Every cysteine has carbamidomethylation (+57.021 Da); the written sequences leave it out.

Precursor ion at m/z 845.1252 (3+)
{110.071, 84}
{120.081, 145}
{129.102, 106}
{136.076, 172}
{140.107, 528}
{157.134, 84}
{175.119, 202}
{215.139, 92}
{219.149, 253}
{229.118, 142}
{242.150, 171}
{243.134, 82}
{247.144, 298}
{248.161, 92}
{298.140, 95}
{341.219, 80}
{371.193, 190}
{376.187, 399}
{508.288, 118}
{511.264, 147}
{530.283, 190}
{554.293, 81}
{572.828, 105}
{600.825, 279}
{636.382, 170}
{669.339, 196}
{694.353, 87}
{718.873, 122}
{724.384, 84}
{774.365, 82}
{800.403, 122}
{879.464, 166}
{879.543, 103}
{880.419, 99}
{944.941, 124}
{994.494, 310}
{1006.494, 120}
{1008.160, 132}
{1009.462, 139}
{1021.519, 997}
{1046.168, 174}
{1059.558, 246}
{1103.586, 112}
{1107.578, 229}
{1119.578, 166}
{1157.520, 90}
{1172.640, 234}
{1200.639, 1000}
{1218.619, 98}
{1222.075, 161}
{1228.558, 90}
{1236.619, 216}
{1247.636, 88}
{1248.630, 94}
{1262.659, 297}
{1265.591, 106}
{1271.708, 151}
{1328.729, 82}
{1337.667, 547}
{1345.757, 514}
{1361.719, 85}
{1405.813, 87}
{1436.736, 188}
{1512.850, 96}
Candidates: not identified

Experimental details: Species listed for the study: Escherichia coli and Homo sapiens. The study tests whether pre-fixing cells with 4% formaldehyde, optionally followed by Triton X-100 permeabilization, preserves cell structure and improves in situ protein labeling and crosslinking for crosslinking mass spectrometry. These runs are monovalent NHS-ester labeling experiments in A549 lung carcinoma cells, comparing live cells with formaldehyde-fixed and fixed plus permeabilized cells, to measure the percent of the proteome labeled. The digest was prepared with trypsin. Mass spectrometer: Orbitrap Eclipse. Fragmentation method: HCD.